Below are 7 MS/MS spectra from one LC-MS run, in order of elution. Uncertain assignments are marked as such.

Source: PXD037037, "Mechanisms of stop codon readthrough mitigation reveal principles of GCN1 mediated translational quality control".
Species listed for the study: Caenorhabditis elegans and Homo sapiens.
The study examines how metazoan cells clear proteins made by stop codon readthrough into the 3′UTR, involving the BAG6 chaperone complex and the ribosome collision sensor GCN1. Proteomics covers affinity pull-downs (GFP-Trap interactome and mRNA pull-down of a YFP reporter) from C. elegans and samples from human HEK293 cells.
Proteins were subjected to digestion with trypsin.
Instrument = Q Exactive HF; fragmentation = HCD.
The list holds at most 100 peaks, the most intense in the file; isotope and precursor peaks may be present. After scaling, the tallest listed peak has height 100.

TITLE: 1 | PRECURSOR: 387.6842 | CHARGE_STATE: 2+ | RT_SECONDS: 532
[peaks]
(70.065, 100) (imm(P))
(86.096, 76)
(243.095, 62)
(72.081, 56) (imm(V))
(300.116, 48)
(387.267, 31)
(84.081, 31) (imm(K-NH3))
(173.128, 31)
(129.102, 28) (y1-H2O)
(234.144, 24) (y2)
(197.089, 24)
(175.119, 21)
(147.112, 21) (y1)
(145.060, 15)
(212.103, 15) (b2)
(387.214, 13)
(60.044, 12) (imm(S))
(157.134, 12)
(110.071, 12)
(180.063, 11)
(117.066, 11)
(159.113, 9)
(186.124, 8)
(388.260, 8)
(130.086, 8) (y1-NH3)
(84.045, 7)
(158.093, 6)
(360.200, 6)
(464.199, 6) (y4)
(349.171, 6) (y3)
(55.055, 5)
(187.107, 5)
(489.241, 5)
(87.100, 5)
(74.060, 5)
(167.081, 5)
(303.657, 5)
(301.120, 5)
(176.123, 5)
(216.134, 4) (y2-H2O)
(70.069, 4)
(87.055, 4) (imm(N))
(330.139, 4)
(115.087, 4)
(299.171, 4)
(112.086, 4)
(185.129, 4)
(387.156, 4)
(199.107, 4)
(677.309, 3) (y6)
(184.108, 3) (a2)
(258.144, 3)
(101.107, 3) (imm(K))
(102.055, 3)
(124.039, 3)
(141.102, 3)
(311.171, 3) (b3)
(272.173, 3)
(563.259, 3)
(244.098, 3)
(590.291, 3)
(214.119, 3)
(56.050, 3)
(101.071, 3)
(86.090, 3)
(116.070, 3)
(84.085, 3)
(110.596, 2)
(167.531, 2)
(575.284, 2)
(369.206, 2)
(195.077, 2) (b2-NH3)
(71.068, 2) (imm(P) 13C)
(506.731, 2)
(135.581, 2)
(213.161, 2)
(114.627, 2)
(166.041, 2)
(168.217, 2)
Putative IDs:
* PNVDDSK - 90%
PTMs: none | Calculated mass: 773.3555 Da | Mass error: -2.2 ppm | Share of listed intensity explained: 38% | Bonds covered: 6 of 6 | Measured neutral mass: 773.354 Da

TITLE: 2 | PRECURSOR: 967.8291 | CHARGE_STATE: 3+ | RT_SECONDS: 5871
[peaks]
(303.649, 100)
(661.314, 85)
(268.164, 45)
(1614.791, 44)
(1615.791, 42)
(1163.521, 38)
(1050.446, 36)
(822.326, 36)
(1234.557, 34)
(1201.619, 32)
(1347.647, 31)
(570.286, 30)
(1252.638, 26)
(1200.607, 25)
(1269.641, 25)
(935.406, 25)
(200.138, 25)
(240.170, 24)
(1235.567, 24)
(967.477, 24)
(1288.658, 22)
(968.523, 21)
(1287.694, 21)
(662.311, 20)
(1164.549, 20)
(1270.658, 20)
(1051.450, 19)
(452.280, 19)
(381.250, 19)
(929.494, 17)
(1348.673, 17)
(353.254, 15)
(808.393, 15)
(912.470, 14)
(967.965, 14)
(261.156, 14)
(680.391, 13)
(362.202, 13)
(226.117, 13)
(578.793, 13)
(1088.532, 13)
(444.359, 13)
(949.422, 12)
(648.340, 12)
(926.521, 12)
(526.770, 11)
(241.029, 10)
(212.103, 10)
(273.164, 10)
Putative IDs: not identified
Measured neutral mass: 2900.465 Da

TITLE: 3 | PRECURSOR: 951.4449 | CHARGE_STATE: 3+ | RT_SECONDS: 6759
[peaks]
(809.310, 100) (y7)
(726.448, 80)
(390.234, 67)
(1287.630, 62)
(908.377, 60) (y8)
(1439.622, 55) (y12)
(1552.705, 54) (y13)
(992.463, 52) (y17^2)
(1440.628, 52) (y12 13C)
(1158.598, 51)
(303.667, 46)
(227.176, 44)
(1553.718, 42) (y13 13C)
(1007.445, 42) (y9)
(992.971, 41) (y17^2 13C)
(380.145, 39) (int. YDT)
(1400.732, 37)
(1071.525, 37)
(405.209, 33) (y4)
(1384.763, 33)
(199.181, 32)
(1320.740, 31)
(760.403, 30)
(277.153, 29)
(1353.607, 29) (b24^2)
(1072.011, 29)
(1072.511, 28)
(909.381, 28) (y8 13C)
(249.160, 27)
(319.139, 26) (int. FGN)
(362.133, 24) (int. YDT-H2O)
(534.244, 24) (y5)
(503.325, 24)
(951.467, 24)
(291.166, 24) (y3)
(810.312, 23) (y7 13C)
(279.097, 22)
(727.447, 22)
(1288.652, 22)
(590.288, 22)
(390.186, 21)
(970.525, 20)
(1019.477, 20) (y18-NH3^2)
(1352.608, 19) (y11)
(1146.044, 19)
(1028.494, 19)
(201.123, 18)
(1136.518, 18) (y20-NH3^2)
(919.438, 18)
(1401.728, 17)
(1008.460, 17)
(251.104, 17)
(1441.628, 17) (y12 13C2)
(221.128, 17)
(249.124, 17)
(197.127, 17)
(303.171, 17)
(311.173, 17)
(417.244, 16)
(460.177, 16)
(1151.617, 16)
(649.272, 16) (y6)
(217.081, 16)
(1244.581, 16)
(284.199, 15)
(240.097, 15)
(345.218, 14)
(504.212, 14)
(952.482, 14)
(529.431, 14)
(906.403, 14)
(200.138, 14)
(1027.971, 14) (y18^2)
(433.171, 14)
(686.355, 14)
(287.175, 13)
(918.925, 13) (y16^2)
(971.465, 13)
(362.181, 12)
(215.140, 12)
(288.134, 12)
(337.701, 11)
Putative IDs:
* ALYDTFSAFGNILSC[+57.0215]K[+57.0215]VVC[+57.0215]DENGSK - 90%
PTMs: carbamidomethylation on C15, carbamidomethylation on K16 and carbamidomethylation on C19 | Calculated mass: 2851.3157 Da | Mass error: -1.0 ppm | Share of listed intensity explained: 39% | Bonds covered: 14 of 24 | Measured neutral mass: 2851.313 Da

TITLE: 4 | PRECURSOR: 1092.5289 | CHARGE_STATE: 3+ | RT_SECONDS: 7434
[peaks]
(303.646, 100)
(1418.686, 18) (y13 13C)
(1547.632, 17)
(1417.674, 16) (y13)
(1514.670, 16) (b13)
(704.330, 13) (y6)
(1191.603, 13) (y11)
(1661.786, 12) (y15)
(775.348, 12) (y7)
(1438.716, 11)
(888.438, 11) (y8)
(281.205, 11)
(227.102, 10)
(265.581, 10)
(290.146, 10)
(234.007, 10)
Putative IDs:
* TTQLIEM[+15.9949]LHADMNVPFPEGFVIANDVDNK at M+1 - 50%
* TTQLIEMLHADM[+15.9949]NVPFPEGFVIANDVDNK at M+1 - 40%
The site of the modification is ambiguous.
Measured neutral mass: 3274.565 Da (M+1 peak)

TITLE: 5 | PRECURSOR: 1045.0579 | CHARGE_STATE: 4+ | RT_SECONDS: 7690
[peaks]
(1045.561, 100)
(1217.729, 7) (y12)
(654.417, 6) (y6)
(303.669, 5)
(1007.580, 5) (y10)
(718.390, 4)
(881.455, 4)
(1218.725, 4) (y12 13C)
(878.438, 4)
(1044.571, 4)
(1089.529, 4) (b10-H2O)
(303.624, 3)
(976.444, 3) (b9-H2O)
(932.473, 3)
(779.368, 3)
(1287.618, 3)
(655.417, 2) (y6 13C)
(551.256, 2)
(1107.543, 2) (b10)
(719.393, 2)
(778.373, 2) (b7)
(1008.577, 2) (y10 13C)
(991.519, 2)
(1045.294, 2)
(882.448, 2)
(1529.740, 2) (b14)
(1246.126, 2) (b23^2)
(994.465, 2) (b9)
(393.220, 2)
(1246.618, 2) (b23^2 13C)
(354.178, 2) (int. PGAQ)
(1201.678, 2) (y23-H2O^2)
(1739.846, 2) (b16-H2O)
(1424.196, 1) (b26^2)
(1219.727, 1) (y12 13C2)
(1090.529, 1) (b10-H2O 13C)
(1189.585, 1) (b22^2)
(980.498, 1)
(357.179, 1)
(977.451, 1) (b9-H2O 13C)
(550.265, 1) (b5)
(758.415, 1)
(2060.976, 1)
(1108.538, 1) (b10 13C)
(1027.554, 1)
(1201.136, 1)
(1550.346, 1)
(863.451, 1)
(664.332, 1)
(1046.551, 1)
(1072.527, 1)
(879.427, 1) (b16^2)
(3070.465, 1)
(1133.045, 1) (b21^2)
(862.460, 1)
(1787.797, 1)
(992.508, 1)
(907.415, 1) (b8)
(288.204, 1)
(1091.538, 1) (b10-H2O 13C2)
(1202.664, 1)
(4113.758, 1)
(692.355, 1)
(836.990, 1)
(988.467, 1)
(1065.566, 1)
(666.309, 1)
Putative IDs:
* NAQHVEVESIPLPDMPHAPSN[+0.9840]ILIQDIPLPGAQPPSILK - 75%
* another sequence or form - 25%
Measured neutral mass: 4176.202 Da

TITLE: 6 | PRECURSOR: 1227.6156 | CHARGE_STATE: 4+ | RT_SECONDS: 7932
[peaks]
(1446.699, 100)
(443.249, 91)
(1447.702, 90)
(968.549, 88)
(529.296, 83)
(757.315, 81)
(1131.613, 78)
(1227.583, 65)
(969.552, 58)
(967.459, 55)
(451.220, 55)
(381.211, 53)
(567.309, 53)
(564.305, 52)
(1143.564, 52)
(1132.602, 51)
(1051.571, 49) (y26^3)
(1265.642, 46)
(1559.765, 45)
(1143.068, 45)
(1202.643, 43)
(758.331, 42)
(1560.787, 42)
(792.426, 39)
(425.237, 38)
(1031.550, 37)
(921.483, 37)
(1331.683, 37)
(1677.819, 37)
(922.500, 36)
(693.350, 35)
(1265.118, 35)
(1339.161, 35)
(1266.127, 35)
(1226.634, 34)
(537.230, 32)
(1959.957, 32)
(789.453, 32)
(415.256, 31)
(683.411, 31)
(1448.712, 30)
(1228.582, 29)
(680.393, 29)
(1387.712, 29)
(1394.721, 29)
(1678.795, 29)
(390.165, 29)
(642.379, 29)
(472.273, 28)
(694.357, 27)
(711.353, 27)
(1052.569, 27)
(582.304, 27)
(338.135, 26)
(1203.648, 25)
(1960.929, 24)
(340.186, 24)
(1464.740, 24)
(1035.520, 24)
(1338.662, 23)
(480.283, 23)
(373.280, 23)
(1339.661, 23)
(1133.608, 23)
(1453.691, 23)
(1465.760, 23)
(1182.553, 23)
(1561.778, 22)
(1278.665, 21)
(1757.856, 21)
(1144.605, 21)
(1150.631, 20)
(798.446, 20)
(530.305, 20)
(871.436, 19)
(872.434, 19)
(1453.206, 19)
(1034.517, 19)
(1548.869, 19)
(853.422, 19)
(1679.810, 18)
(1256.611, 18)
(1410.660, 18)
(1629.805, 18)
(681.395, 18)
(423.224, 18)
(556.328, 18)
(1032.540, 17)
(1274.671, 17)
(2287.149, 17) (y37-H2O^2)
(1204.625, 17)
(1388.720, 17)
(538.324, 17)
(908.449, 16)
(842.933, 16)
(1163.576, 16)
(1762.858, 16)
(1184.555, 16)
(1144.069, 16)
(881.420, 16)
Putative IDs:
* TKSSWYYYFDAPVM[+15.9949]ILC[+57.0215]AYANFLHLPIHELIHTAFAREFR - 15%
* TYSVPRLC[+57.0215]WHFFYSHWNLILIVFHYYQAIT[-18.0106]TPPGYPPQGR - 10%
* TYSVPRLC[+57.0215]WHFFYSHWNLILIVFHYYQAITT[-18.0106]PPGYPPQGR - 5%
* another sequence or form - 70%
Measured neutral mass: 4906.433 Da

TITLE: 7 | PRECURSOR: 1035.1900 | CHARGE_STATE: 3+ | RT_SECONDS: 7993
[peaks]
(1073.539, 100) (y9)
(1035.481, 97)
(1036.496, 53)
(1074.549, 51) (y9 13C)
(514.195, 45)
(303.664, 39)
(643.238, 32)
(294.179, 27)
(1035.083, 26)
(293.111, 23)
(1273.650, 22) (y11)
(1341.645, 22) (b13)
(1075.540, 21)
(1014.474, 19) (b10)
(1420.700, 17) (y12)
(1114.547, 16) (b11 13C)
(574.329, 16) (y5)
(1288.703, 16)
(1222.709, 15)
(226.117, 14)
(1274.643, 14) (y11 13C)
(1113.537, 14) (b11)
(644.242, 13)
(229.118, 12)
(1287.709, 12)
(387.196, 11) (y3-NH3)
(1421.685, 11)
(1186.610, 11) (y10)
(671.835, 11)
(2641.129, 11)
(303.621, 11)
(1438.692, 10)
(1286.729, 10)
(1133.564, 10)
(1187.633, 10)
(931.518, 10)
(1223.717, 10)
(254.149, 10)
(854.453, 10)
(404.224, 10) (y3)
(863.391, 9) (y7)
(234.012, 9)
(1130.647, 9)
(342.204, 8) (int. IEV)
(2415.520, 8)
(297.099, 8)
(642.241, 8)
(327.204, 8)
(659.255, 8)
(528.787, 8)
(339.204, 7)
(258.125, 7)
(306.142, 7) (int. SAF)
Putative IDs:
* VSN[+0.9840]SPSQAIEVVELASAFSLPIC[+57.0215]EGLTQR - 50%
* VSNSPSQ[+0.9840]AIEVVELASAFSLPIC[+57.0215]EGLTQR - 25%
* another sequence or form - 25%
The site of the modification is ambiguous.
Measured neutral mass: 3102.548 Da